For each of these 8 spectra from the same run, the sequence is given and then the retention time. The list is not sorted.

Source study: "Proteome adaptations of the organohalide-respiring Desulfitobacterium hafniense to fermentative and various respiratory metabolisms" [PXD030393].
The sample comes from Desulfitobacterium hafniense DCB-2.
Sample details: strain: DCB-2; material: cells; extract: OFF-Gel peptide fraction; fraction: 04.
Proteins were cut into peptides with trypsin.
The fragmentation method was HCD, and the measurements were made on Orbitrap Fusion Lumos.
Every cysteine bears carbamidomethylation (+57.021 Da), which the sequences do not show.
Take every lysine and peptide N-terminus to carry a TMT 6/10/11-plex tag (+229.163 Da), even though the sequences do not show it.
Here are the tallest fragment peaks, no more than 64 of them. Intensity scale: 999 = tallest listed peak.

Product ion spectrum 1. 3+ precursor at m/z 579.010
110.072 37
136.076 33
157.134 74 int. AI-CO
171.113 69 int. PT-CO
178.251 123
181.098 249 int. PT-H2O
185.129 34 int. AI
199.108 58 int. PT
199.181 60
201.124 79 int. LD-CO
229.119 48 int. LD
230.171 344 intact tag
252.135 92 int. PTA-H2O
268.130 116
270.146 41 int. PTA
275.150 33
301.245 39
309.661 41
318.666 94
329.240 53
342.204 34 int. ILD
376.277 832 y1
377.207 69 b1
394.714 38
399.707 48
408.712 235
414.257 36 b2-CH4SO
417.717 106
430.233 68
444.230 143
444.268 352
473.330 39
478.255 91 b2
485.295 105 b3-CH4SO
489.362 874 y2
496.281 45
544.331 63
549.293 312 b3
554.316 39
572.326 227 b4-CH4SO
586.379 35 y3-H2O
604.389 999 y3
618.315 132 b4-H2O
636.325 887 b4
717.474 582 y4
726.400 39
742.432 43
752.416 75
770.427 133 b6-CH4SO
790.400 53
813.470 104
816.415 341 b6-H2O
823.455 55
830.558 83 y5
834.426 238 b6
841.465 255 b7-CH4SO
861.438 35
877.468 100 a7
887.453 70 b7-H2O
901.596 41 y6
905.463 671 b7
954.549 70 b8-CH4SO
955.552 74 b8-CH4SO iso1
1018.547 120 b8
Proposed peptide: M[+15.9949]TASPTAILDIK
Reliability: 0.99
Recorded at 97.3 min

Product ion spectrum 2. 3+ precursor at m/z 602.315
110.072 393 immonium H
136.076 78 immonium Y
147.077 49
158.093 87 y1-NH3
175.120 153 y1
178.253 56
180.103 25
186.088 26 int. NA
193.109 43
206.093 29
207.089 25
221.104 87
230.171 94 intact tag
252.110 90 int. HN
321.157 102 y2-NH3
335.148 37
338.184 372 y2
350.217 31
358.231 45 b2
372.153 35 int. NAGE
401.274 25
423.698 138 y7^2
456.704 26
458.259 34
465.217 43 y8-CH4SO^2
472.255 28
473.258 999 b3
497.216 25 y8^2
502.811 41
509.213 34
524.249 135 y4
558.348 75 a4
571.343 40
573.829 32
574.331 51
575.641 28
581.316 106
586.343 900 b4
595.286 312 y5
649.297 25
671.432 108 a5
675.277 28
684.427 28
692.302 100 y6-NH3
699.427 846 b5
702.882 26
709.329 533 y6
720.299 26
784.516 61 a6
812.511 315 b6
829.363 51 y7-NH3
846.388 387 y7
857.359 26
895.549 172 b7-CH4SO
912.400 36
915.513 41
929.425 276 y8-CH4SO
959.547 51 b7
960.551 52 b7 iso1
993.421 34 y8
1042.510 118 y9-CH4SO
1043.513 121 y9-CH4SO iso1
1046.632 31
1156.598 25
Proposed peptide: GADILLM[+15.9949]HNAGEYR
Reliability: 0.99
Recorded at 74.7 min

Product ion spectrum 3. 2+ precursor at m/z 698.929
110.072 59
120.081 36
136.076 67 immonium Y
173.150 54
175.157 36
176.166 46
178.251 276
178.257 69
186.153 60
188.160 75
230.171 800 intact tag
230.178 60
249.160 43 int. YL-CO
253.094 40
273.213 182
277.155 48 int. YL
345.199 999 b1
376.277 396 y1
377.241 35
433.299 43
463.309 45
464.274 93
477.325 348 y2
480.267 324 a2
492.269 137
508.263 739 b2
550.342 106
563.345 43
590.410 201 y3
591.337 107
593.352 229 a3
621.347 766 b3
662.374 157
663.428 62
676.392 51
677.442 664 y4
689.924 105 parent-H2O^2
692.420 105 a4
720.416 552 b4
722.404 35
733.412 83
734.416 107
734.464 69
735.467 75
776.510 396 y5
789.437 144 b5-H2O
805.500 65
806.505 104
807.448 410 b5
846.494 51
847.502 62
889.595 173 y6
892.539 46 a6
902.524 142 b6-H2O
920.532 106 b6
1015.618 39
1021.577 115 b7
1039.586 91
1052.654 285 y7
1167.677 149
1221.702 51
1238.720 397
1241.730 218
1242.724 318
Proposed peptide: DYLVSLTK
Reliability: 0.99
Recorded at 94.1 min

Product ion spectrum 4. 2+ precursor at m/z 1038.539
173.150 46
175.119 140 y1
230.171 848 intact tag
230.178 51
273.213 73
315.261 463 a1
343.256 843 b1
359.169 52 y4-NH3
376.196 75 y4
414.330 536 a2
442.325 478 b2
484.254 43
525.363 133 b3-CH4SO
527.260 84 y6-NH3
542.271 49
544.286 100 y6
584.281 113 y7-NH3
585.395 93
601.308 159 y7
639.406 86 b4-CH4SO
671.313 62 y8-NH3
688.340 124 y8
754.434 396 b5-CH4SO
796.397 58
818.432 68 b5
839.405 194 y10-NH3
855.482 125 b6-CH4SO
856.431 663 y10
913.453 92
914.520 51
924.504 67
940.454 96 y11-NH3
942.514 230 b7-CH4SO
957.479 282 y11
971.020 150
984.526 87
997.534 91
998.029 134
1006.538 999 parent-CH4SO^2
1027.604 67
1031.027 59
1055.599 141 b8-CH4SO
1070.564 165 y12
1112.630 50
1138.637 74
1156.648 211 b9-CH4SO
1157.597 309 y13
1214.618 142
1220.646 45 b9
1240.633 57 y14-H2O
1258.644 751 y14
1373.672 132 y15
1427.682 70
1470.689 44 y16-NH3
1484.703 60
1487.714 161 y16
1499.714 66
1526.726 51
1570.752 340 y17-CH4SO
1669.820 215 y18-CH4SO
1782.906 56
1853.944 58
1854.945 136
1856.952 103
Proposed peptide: LVM[+15.9949]NDTSITPASGPAGGSR
Reliability: 0.99
Recorded at 74.3 min

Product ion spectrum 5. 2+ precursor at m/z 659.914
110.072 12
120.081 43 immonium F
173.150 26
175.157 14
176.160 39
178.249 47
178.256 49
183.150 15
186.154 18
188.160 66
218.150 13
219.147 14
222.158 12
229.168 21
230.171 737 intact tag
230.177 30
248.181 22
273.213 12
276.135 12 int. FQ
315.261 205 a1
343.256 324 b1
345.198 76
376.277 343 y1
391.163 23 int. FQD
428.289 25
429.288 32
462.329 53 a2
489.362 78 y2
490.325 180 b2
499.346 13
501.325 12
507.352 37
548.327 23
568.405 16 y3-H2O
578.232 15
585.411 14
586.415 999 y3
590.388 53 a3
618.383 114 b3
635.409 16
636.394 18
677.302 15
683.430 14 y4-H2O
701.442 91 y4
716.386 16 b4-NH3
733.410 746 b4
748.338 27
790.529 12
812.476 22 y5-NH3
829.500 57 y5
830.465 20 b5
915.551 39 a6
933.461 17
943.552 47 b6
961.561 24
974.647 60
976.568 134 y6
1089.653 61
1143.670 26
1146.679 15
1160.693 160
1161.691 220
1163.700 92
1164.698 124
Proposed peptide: LFQDPLK
Reliability: 0.99
Recorded at 97.6 min

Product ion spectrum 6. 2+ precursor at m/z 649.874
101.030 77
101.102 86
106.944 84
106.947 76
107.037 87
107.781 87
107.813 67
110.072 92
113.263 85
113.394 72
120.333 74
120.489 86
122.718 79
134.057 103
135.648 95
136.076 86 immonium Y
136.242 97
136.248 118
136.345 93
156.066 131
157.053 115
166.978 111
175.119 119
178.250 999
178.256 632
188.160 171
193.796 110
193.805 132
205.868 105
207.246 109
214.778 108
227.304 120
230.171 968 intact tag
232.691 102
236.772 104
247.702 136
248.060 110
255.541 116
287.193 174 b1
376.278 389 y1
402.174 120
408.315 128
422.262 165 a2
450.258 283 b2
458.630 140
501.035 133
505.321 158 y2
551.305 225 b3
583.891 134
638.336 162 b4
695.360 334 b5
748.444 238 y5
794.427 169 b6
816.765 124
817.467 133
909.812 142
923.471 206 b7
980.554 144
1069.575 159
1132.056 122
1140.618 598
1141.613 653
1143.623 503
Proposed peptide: GYTSGVEK
Reliability: 0.99
Recorded at 61.6 min

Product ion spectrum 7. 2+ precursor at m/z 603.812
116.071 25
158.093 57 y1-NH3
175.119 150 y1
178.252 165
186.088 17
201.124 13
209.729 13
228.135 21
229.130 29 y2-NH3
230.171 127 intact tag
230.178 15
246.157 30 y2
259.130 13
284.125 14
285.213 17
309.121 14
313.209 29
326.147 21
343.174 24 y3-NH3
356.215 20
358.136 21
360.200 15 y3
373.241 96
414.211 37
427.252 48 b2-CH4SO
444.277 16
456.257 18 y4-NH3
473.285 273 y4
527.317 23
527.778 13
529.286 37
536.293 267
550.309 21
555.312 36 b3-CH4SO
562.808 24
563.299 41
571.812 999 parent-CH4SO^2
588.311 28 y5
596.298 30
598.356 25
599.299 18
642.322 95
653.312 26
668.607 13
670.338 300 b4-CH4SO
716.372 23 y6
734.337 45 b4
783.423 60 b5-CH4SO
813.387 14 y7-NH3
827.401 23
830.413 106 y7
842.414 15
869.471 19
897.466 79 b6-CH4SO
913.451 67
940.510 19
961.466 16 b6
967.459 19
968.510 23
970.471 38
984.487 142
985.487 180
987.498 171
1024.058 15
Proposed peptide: M[+15.9949]NQDLNAR
Reliability: 0.99
Recorded at 43.8 min

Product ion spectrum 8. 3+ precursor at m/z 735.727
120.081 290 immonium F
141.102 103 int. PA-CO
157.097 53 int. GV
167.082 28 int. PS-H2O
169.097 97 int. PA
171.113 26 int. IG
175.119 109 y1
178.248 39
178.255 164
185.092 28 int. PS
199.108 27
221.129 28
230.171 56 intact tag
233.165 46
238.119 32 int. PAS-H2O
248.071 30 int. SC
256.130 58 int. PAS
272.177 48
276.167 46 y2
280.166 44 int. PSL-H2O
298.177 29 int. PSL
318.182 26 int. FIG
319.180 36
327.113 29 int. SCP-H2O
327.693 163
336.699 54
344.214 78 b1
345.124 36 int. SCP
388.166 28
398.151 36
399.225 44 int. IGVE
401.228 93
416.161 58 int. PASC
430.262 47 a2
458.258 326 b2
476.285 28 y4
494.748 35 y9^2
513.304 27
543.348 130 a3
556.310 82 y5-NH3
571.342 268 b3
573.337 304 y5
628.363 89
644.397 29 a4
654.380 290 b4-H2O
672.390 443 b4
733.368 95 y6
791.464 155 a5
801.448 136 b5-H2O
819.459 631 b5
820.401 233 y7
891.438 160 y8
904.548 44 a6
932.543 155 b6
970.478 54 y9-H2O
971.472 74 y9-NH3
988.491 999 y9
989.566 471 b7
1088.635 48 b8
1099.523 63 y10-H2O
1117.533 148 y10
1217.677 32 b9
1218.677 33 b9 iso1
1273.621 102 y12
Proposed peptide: NNITFIGVEPASCPSLTR
Reliability: 0.99
Recorded at 96.3 min